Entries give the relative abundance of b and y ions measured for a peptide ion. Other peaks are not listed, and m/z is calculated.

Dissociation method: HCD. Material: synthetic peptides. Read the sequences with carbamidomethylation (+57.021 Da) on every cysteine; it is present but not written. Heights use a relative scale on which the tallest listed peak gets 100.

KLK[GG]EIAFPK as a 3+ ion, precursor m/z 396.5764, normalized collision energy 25
147.113	7	y1
196.121	1	y3²⁺
231.639	4	y4²⁺
242.186	6	b2
242.666	6	b3²⁺
244.166	100	y2
288.181	6	y5²⁺
307.187	9	b4²⁺
363.729	4	b5²⁺
391.234	39	y3
399.248	2	b6²⁺
462.271	85	y4
473.771	6	y7²⁺
484.324	9	b3
530.313	1	y8²⁺
575.355	22	y5
613.367	31	b4
704.398	8	y6
726.451	5	b5
797.488	2	b6

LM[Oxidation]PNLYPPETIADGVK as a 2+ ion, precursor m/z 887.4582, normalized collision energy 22
261.127	9	b2
303.203	1	y3
472.222	2	b4
585.307	7	b5
748.370	21	b6
757.398	100	y14²⁺
830.916	2	y15²⁺
929.494	2	y9
1026.547	57	y10
1189.610	13	y11
1302.694	2	y12
1513.790	17	y14

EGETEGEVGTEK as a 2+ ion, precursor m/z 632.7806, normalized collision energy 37
147.113	29	y1
187.071	50	b2
276.155	31	y2
316.114	23	b3
377.203	31	y3
417.162	10	b4
434.225	100	y4
533.293	63	y5
546.204	1	b5
662.336	11	y6
719.357	87	y7
732.268	1	b7
848.400	31	y8
949.447	29	y9
1078.490	3	y10
1135.511	4	y11

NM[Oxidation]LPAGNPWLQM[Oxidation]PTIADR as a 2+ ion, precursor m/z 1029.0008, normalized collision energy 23
262.086	71	b2
361.183	43	y3
375.170	71	b3
672.367	71	y6
714.324	57	b7
819.403	29	y7
841.920	100	y15²⁺
898.462	29	y16²⁺
947.461	29	y8
1060.546	14	y9
1343.678	71	y11
1385.634	14	b12
1682.832	29	y15

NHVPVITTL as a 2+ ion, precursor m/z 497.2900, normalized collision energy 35
132.102	12	y1
233.150	30	y2
252.109	57	b2
334.197	2	y3
351.178	100	b3
381.219	2	b7²⁺
448.230	6	b4
547.299	39	b5
660.383	10	b6
761.430	2	b7

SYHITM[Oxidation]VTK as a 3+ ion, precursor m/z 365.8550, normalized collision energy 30
147.113	85	y1
248.160	100	y2
251.103	7	b2
301.650	5	b5²⁺
347.229	53	y3
388.162	80	b3
423.231	33	y7²⁺
494.264	16	y4
501.246	18	b4
504.763	7	y8²⁺
595.312	25	y5
602.293	22	b5
708.396	24	y6
749.329	9	b6

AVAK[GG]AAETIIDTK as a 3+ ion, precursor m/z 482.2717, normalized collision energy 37
147.113	35	y1
171.113	43	b2
242.150	6	b3
248.160	100	y2
295.181	3	y5²⁺
363.187	47	y3
476.271	60	y4
484.288	5	b4
555.325	5	b5
589.356	19	y5
690.403	26	y6
819.446	10	y7
890.483	15	y8
961.520	28	y9

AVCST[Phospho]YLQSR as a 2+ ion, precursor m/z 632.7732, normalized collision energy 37
171.113	54	b2
175.119	100	y1
262.151	31	y2
331.143	19	b3
390.210	48	y3
503.294	75	y4
666.357	87	y5

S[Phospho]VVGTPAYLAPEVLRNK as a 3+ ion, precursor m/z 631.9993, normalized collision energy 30
147.113	1	y1
261.156	2	y2
267.074	10	b2
366.142	9	b3
417.257	8	y3
428.256	35	y7²⁺
463.775	6	y8²⁺
520.317	2	y9²⁺
530.341	4	y4
601.848	8	y10²⁺
629.409	6	y5
637.367	6	y11²⁺
685.893	100	y12²⁺
736.417	17	y13²⁺
764.928	68	y14²⁺
814.462	39	y15²⁺
817.421	29	b15²⁺
855.505	90	y7
926.542	38	y8
1039.626	18	y9
1202.689	9	y10
1273.726	3	y11
1370.779	2	y12

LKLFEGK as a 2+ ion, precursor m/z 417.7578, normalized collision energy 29
147.113	36	y1
242.186	8	b2
333.177	25	y3
355.270	4	b3
480.245	30	y4
593.329	100	y5
688.403	6	b6

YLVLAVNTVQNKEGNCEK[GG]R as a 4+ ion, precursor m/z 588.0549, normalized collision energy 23
175.119	1	y1
277.155	69	b2
376.223	19	b3
459.549	1	y10³⁺
489.307	5	b4
492.572	2	y11³⁺
526.255	2	y12³⁺
560.344	6	b5
564.269	13	y13³⁺
567.770	2	y8²⁺
597.292	24	y14³⁺
620.971	43	y15³⁺
624.791	8	y9²⁺
658.666	69	y16³⁺
688.820	37	y10²⁺
691.688	100	y17³⁺
706.330	1	y4
729.383	7	y18³⁺
738.355	17	y11²⁺
773.456	1	b7
788.878	21	y12²⁺
845.900	54	y13²⁺
874.503	3	b8
895.434	27	y14²⁺
930.953	57	y15²⁺
987.495	10	y16²⁺

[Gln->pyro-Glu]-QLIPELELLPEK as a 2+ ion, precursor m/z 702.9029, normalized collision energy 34
147.113	12	y1
225.123	4	b2
276.155	7	y2
338.207	3	b3
373.208	100	y3
435.260	2	b4
486.292	20	y4
534.303	81	y9²⁺
564.303	5	b5
599.376	12	y5
677.387	3	b6
728.419	20	y6
806.429	1	b7
841.503	43	y7
970.546	22	y8
1067.598	35	y9

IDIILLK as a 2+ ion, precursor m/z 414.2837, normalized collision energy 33
147.113	33	y1
229.118	61	b2
260.197	52	y2
342.202	100	b3
373.281	45	y3
455.286	45	b4
486.365	26	y4
568.370	4	b5
599.449	34	y5
714.476	74	y6